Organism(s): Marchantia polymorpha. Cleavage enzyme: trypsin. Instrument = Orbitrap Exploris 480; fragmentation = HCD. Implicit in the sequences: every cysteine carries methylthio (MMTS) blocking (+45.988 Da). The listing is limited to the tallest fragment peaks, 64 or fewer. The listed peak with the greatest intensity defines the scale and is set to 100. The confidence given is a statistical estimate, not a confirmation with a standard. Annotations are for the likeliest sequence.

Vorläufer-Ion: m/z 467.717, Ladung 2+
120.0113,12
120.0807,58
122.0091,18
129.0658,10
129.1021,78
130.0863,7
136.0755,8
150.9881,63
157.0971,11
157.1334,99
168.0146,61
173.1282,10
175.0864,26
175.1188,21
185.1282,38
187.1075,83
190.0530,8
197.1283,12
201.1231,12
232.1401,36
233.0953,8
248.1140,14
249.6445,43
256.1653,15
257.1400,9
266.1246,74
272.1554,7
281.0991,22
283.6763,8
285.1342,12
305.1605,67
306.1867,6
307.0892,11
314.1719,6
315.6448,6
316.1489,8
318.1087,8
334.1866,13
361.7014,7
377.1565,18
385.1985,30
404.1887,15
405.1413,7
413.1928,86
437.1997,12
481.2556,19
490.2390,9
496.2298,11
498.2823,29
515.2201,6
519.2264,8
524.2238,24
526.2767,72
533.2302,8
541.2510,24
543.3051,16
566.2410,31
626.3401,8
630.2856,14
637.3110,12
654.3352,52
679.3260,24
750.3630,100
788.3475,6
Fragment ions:
- y1 +C, 168.0146
- y2 +L, 281.0991
- b2 +GA, 129.0658
- b3 +H, 266.1246
- b4 +F, 413.1928
- b5 +I, 526.2767
- b6 +Q, 654.3352
- b3-H2O, 248.1140
- b6-NH3, 637.3110
- a4, 385.1985
- a5, 498.2823
- a6, 626.3401
- imm. F, 120.0807
Top hit: GAHFIQLC
Assignment confidence: very high, 99%
Close rivals: none
Modifications: only the fixed ones; Molecular formula: C41H63N11O10S2; Theoretical neutral mass: 933.4201 Da; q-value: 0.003; From protein: methylcrotonoyl-CoA carboxylase (Mp_7g14650, A0AAF6BZM1); Taxon: Marchantia polymorpha; Termini: one end was not made by the enzyme; Stretches of unproven order: G1-A2